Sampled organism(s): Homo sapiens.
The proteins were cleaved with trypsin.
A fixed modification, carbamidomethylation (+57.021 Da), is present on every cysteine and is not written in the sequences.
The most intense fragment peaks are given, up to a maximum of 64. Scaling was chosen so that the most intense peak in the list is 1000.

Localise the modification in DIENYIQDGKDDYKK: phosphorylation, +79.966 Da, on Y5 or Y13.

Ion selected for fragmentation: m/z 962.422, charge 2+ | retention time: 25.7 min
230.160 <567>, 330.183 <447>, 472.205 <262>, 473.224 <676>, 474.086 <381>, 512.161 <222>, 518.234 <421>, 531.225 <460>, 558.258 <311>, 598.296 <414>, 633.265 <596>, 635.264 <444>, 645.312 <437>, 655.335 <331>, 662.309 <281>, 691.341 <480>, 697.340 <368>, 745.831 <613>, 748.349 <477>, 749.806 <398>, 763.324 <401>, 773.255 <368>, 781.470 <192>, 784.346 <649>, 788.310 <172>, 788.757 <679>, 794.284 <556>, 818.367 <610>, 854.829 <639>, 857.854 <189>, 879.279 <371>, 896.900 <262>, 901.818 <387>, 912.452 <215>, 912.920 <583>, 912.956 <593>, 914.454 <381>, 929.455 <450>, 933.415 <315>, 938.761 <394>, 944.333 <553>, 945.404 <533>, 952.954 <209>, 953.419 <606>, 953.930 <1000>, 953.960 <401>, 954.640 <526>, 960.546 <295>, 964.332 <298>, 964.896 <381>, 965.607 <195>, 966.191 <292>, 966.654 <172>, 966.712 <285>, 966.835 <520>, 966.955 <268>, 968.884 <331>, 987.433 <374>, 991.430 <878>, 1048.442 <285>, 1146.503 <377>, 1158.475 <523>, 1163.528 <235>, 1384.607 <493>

Checked against y4 at 633.265, b6 at 748.349 and b8 at 991.430: Y13 fits, no fit for Y5. The site is Y13, that is, DIENYIQDGKDDY[Phospho]KK.

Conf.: 99%
Marked peaks:
472.205  b4
518.234  y3
633.265  y4
635.264  b5
748.349  b6
933.415  y7
953.419  parent-H2O^2+
991.430  b8
1048.442  b9
1158.475  y9-H2O